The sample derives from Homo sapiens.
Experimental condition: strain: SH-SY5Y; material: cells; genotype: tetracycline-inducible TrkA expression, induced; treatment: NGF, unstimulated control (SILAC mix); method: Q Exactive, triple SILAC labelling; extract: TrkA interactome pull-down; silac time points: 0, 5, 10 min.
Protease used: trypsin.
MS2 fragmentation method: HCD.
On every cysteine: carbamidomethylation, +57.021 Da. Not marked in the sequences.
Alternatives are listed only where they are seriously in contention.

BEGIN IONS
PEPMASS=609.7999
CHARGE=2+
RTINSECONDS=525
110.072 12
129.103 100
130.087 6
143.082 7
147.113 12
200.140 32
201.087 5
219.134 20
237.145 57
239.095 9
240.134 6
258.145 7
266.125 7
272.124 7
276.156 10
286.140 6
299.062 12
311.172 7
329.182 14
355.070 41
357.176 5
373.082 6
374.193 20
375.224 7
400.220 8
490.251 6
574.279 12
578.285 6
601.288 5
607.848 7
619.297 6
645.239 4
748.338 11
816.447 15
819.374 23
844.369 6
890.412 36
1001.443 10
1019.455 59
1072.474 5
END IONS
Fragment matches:
mz,ion
147.11,y1 +K
276.16,y2 +E
375.22,y3 +V
490.25,y4 +D
619.30,y5 +Q[Deamidated]
748.34,y6 +E
819.37,y7 +A
890.41,y8 +A
1019.46,y9 +E
574.28,y10++ +K
200.14,b2 +AK
329.18,b3 +E
400.22,b4 +A
844.37,b8
1072.47,b10 +VE
129.10,y1-H2O
130.09,y1-NH3
258.15,y2-H2O
1001.44,y9-H2O
311.17,b3-H2O
601.29,parent-NH3++
143.08,int AA
201.09,int EA
272.12,int EAA
Suggested sequence: AKEAAEQ[Deamidated]DVEK, very strong, 99%
Modifications: deamidation on Q7 | Elemental formula: C50H83N13O22 | Calculated mass: 1217.5776 Da | Bond coverage: 10 of 10 | From protein: Large ribosomal subunit protein eL13 (RPL13, P26373) | Residues: 199-209 | Residues whose order the peaks leave open: none